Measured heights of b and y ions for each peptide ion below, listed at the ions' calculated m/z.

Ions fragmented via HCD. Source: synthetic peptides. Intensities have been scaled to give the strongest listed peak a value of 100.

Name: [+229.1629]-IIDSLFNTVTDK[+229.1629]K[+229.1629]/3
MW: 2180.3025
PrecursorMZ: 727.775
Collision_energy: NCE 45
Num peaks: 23
343.254 73 b1
367.270 29 y2++
376.276 34 y1
424.784 3 y3++
456.338 23 b2
475.308 4 y4++
524.842 4 y5++
571.365 100 b3
632.387 2 y7++
658.397 73 b4
705.922 2 y8++
733.534 29 y2
762.464 1 y9++
771.481 40 b5
848.561 7 y3
918.550 14 b6
949.608 15 y4
1032.593 9 b7
1048.677 5 y5
1133.640 3 b8
1149.724 3 y6
1263.767 3 y7
1410.836 2 y8

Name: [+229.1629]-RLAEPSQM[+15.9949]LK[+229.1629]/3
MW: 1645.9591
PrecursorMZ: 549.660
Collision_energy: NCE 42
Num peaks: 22
193.639 15 b1++
245.184 2 y2++
250.181 5 b2++
285.700 13 b3++
350.221 80 b4++
376.276 100 y1
386.271 13 b1
398.748 36 b5++
442.264 26 b6++
474.773 1 y6++
489.360 66 y2
499.355 7 b2
506.293 46 b7++
570.393 7 b3
579.811 3 b8++
636.395 6 y3
699.435 22 b4
764.454 1 y4
796.488 1 b5
883.520 7 b6
948.539 1 y6
1011.578 5 b7

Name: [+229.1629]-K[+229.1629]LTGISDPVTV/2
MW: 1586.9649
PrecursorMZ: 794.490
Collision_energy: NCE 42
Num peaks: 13
118.086 3 y1
219.134 16 y2
415.255 1 y4
486.336 17 b5++
529.852 14 b6++
587.366 100 b7++
635.892 6 b8++
700.512 7 b2
801.560 4 b3
858.581 11 b4
971.665 5 b5
1058.697 3 b6
1173.724 13 b7

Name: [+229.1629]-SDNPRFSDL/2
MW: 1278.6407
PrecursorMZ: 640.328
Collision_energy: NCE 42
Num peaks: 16
132.102 7 y1
247.129 12 y2
317.202 13 b1
334.161 5 y3
400.217 29 b5++
432.229 98 b2
473.751 3 b6++
481.229 3 y4
517.267 8 b7++
546.272 100 b3
574.780 38 b8++
637.330 3 y5
643.325 8 b4
734.383 17 y6
848.426 31 y7
963.453 3 y8

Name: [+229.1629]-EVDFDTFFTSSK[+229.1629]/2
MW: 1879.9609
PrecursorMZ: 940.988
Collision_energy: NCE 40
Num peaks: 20
359.213 87 b1
376.276 29 y1
458.281 34 b2
463.308 25 y2
550.340 29 y3
573.308 100 b3
651.387 26 y4
720.377 12 b4
798.456 19 y5
835.404 68 b5
936.451 21 b6
945.524 10 y6
1046.572 13 y7
1083.520 13 b7
1161.599 4 y8
1230.588 6 b8
1308.667 4 y9
1331.636 1 b9
1418.668 1 b10
1423.694 2 y10

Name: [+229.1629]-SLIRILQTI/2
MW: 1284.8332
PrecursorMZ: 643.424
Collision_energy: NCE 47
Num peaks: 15
132.102 18 y1
233.150 15 y2
317.202 35 b1
350.239 42 b4++
406.781 5 b5++
430.286 100 b2
463.323 6 b6++
527.353 10 b7++
543.370 50 b3
587.376 16 y5
699.471 3 b4
743.477 6 y6
856.561 10 y7
925.640 3 b6
969.646 6 y8

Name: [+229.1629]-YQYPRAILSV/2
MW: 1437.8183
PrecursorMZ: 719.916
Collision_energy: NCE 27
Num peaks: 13
118.086 4 y1
205.118 43 y2
318.202 15 y3
393.234 70 b1
469.258 46 b5++
504.777 13 b6++
521.292 44 b2
561.319 39 b7++
617.861 82 b8++
661.377 100 b9++
684.355 59 b3
755.477 43 y7
918.541 23 y8

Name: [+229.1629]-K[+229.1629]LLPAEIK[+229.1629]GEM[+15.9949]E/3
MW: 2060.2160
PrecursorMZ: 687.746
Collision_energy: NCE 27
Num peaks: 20
294.218 3 b1++
295.096 6 y2
350.760 17 b2++
407.302 100 b3++
455.828 2 b4++
481.160 2 y4
491.347 7 b5++
555.868 13 b6++
587.428 2 b1
612.410 7 b7++
624.821 10 y9++
700.512 3 b2
791.039 9 b8++
813.596 7 b3
819.550 1 b9++
838.418 4 y5
884.071 5 b10++
951.502 2 y6
1080.544 1 y7
1248.634 16 y9

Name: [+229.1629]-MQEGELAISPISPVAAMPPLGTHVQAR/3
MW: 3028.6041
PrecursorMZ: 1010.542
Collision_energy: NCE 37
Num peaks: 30
175.119 6 y1
246.156 2 y2
356.198 1 y6++
361.211 4 b1
374.215 3 y3
384.709 1 y7++
441.251 2 y8++
473.283 2 y4
489.269 5 b2
489.778 15 y9++
538.304 41 y10++
610.342 4 y5
618.312 10 b3
675.333 3 b4
711.390 3 y6
768.411 9 y7
804.376 36 b5
881.495 5 y8
917.460 30 b6
978.548 21 y9
988.497 55 b7
1075.601 100 y10
1101.581 40 b8
1188.613 36 b9
1206.641 13 y11
1277.678 11 y12
1348.715 7 y13
1398.750 5 b11
1485.782 5 b12
1544.837 8 y15

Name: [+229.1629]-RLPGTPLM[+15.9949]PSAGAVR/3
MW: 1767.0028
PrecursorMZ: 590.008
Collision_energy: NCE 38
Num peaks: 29
175.119 26 y1
193.639 6 b1++
250.181 2 b2++
274.187 2 y2
327.218 4 b4++
329.188 20 y7++
345.224 1 y3
377.742 13 b5++
386.271 7 b1
402.246 8 y4
402.705 3 y8++
426.269 16 b6++
473.283 14 y5
482.811 54 b7++
499.355 3 b2
507.774 2 y10++
556.328 20 b8++
560.315 21 y6
648.371 2 b10++
653.430 1 b4
657.368 100 y7
712.400 6 b12++
747.919 2 b13++
754.477 8 b5
804.403 7 y8
917.487 1 y9
964.614 7 b7
1014.540 1 y10
1111.650 2 b8

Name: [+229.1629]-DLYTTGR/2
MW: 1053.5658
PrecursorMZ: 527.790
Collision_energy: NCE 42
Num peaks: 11
175.119 55 y1
232.140 14 y2
333.188 9 y3
345.197 100 b1
434.236 11 y4
458.281 72 b2
597.299 12 y5
621.345 48 b3
710.383 69 y6
722.392 20 b4
823.440 3 b5

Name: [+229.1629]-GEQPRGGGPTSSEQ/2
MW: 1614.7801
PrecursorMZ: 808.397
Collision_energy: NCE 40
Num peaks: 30
147.076 87 y1
276.119 9 y2
287.192 28 b1
363.151 4 y3
416.234 83 b2
450.183 4 y4
456.248 5 b7++
484.759 14 b8++
533.286 7 b9++
544.293 100 b3
551.231 1 y5
583.809 13 b10++
627.325 15 b11++
641.346 6 b4
648.284 7 y6
670.841 19 b12++
705.305 3 y7
735.363 34 b13++
797.447 5 b5
819.348 3 y9
854.468 1 b6
911.490 2 b7
968.511 4 b8
975.449 2 y10
1072.502 21 y11
1200.560 10 y12
1253.644 2 b11
1329.603 6 y13
1340.676 2 b12
1469.718 1 b13

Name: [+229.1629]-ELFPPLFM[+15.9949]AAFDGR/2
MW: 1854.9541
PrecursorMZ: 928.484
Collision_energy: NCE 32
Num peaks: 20
175.119 4 y1
232.140 51 y2
347.167 3 y3
359.213 39 b1
472.297 60 b2
494.236 2 y4
565.273 2 y5
570.779 1 y10++
619.365 100 b3
636.310 4 y6
716.418 7 b4
783.345 1 y7
926.555 8 b6
930.414 2 y8
1073.623 5 b7
1140.551 4 y10
1237.603 28 y11
1384.672 6 y12
1497.756 3 y13
1624.828 3 b12

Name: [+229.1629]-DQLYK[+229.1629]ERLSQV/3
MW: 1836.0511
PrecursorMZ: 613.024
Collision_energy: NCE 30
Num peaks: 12
118.086 8 y1
246.145 8 y2
345.197 100 b1
473.256 33 b2
553.834 58 b5++
586.340 33 b3
602.362 42 y5
618.355 67 b6++
626.367 25 y8++
682.909 8 y9++
746.938 50 y10++
796.464 8 b9++